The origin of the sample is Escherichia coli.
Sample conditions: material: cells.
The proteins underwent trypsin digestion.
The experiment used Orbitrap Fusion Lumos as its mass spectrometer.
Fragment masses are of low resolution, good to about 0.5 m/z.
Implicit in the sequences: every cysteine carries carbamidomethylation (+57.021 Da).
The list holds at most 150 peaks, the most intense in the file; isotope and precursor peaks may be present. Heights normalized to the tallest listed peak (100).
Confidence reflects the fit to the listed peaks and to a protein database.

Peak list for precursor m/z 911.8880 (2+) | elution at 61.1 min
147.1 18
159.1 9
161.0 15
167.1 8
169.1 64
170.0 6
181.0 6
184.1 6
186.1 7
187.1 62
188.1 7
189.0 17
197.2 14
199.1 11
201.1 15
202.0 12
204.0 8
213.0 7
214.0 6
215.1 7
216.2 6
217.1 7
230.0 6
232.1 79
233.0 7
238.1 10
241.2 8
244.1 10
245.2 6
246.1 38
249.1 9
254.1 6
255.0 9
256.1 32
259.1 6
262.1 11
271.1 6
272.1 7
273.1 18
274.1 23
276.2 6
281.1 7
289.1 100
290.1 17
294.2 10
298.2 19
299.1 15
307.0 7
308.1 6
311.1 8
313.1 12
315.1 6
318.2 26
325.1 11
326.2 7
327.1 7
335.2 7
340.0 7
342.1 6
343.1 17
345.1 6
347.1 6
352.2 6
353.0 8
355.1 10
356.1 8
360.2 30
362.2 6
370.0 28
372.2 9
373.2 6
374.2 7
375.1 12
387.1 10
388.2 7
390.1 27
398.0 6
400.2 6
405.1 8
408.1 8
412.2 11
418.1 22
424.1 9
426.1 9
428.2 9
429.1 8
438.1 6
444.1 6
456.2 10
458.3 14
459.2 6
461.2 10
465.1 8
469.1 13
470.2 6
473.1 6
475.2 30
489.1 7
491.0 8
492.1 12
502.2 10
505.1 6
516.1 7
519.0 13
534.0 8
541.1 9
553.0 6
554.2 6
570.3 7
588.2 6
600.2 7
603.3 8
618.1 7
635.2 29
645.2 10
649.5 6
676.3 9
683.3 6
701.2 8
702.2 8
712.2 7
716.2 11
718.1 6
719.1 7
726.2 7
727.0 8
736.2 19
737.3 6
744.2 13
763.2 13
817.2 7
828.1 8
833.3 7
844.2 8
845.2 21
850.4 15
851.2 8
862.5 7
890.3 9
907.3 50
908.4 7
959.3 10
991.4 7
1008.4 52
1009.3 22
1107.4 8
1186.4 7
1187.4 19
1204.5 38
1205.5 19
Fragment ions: 147.1 (y(1)); 246.1 (y(2)); 360.2 (y(3)); 475.2 (y(4)); 635.2 (y(5)); 736.2 (y(6)); 850.4 (y(7)); 907.3 (y(8)); 1008.4 (y(9)); 1107.4 (y(10)); 1204.5 (y(11)); 232.1 (b(2)); 289.1 (b(3)); 418.1 (b(4)); 505.1 (b(5)); 716.2 (b(7)); 833.3 (y(7)-NH3); 890.3 (y(8)-NH3); 991.4 (y(9)-NH3); 271.1 (b(3)-H2O); 204.0 (a(2)); 390.1 (a(4)); 737.3 (y(6)+i); 851.2 (y(7)+i); 908.4 (y(8)+i); 1009.3 (y(9)+i); 1205.5 (y(11)+i)
Best hit: (carb)-GMGESNPVTGNTCDNVK
Estimated confidence: strong
Lower-ranked matches: none found
Theoretical neutral mass: 1821.7622 Da | Error: -0.4 ppm | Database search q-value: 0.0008 | Protein: Outer membrane protein A (ompA, P0A911) | Measured neutral mass: 1821.761 Da | Order taken from the database: G1-M2